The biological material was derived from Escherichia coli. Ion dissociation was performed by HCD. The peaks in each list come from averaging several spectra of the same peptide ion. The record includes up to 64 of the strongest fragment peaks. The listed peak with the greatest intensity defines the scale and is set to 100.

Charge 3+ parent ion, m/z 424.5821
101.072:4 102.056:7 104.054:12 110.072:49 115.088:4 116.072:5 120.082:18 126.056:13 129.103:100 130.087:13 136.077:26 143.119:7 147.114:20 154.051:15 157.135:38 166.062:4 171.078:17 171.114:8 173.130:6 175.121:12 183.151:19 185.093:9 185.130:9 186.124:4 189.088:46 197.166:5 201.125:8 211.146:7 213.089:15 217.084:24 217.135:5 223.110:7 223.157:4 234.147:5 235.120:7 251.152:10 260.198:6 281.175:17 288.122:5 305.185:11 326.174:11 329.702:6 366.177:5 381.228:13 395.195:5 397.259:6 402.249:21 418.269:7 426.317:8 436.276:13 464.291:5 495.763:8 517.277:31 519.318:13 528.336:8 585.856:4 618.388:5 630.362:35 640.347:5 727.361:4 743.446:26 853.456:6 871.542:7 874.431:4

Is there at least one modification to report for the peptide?
Yes. What should be reported: deamidation on N8.

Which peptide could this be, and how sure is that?
SEALKILN[Deamidated]NIR
ID confidence: 0.98
Close rivals: none in contention

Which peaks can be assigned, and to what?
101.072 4 unassigned
102.056 7 immonium E
104.054 12 unassigned
110.072 49 unassigned
115.088 4 unassigned
116.072 5 unassigned
120.082 18 unassigned
126.056 13 unassigned
129.103 100 unassigned
130.087 13 unassigned
136.077 26 unassigned
143.119 7 unassigned
147.114 20 unassigned
154.051 15 unassigned
157.135 38 unassigned
166.062 4 unassigned
171.078 17 unassigned
171.114 8 unassigned
173.130 6 unassigned
175.121 12 y1
183.151 19 unassigned
185.093 9 unassigned
185.130 9 unassigned
186.124 4 unassigned
189.088 46 a2
197.166 5 unassigned
201.125 8 unassigned
211.146 7 unassigned
213.089 15 unassigned
217.084 24 b2
217.135 5 unassigned
223.110 7 unassigned
223.157 4 unassigned
234.147 5 unassigned
235.120 7 unassigned
251.152 10 unassigned
260.198 6 unassigned
281.175 17 unassigned
288.122 5 b3
305.185 11 unassigned
326.174 11 unassigned
329.702 6 unassigned
366.177 5 unassigned
381.228 13 unassigned
395.195 5 unassigned
397.259 6 unassigned
402.249 21 y3
418.269 7 unassigned
426.317 8 int(ALKI)
436.276 13 y7++
464.291 5 unassigned
495.763 8 unassigned
517.277 31 y4
519.318 13 unassigned
528.336 8 y9++
585.856 4 unassigned
618.388 5 unassigned
630.362 35 y5
640.347 5 unassigned
727.361 4 unassigned
743.446 26 y6
853.456 6 unassigned
871.542 7 y7
874.431 4 unassigned

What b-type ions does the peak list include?
b2 and b3.

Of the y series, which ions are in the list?
y1, y3, y4, y5, y6, y7 and y9.

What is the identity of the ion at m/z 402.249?
Identity of m/z 402.249: y3 - the last 3 residues (NIR), charge 1+.